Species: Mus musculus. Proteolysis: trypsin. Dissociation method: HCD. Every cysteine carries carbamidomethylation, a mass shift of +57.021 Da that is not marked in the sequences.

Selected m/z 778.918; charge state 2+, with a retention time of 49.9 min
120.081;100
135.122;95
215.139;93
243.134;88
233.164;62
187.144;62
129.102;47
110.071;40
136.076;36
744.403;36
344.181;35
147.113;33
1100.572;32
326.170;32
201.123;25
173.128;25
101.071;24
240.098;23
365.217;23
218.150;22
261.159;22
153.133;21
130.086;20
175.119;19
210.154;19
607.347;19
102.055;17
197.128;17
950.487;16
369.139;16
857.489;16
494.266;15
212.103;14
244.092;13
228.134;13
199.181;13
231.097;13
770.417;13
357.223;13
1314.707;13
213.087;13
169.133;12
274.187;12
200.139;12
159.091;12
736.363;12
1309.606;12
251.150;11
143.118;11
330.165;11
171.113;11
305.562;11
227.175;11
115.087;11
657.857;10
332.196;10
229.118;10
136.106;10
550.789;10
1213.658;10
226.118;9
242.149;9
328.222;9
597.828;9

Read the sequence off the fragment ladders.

With a charge of 2+, the precursor at m/z 778.918 amounts to 1555.821 Da as a neutral molecule.

y ladder, starting at 19.018 for water plus a proton, read from the C-terminus:
y1 147.113: +128.095 = K
y2 218.150: +71.037 = A
y3 365.217: +147.067 = F
y4 494.266: +129.049 = E
y5 607.347: +113.081 = L/I
y6 744.403: +137.056 = H
y7 857.489: +113.086 = L/I
y9 1100.572: +243.083 = possibly D + Q, or E + N, or G + W
y10 1213.658: +113.086 = L/I
y11 1314.707: +101.049 = T
The whole peptide (MH+) lies 242.12 above the last y ion, matching possibly E + L/I, or K + N

Start at 1.007 (a proton) and follow the b series from the N-terminus:
b2 243.134: +242.127 = possibly E + L/I, or K + N
b3 344.181: +101.047 = T
b ion 950.487: +606.306 = an open gap

Partial sequence: {242.127}TL{243.083}LHLEFAK. Mass does not tell L from I, so L stands for either.

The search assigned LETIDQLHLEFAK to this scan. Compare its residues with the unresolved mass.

LE accounts for the 242.127 gap (calc. 242.127).
DQ accounts for the 243.083 gap (calc. 243.086).
The peptide's calculated mass is 1555.825 Da.

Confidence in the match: firm
Peak labels: 147.113 = y1, 218.150 = y2, 365.217 = y3, 494.266 = y4, 607.347 = y5, 744.403 = y6, 857.489 = y7, 1100.572 = y9, 550.789 = y9²⁺, 1213.658 = y10, 1314.707 = y11, 657.857 = y11²⁺, 243.134 = b2, 344.181 = b3, 950.487 = b8, 129.102 = y1-H2O, 130.086 = y1-NH3, 200.139 = y2-H2O, 201.123 = y2-NH3, 326.170 = b3-H2O, 215.139 = a2, 213.087 = int ET-H2O, 229.118 = int ID, 231.097 = int ET, 242.149 = int QL, 244.092 = int DQ, 251.150 = int LH, 330.165 = int TID, 101.071 = immonium Q, 102.055 = immonium E, 110.071 = immonium H, 120.081 = immonium F